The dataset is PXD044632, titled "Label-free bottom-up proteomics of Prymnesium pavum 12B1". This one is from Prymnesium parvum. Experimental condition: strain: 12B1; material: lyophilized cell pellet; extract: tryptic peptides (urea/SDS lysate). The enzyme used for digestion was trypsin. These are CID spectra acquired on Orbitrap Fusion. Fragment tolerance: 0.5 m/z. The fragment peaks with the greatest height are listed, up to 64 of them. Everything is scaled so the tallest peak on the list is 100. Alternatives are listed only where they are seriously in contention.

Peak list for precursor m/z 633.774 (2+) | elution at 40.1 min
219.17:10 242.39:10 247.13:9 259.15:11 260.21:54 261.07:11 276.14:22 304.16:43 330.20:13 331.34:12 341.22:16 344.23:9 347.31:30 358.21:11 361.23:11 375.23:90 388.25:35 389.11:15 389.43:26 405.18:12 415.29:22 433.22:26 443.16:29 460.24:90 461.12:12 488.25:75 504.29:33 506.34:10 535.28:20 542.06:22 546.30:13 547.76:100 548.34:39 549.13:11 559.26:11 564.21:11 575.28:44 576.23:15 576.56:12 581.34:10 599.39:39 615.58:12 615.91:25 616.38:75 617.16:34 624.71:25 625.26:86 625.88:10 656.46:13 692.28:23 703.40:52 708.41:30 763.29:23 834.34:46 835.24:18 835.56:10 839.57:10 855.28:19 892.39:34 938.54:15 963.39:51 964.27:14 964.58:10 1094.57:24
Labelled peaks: {"276.14": "a3", "304.16": "y2 or b3", "358.21": "y3-NH3", "375.23": "y3", "405.18": "a4", "415.29": "b4-H2O", "433.22": "b4", "504.29": "y4", "546.30": "b5-H2O", "547.76": "y9^2", "564.21": "b5", "575.28": "y5", "576.23": "y5 isotope", "625.26": "p-H2O^2", "692.28": "b6", "703.40": "y6", "763.29": "b7", "834.34": "y7", "835.24": "y7 isotope", "892.39": "b8", "963.39": "y8 or b9", "1094.57": "y9"}
Peptide matches:
- TAMEMQAEAER, 99%
Modified residues: none | Elemental formula: C49H83N15O20S2 | Cleavages seen: 6 of 10 | Protein: Band 7 domain-containing protein (AB1Y20_000736, A0AB34K7G4) | Position in protein: 199-209 | Observed mass: 1265.533 Da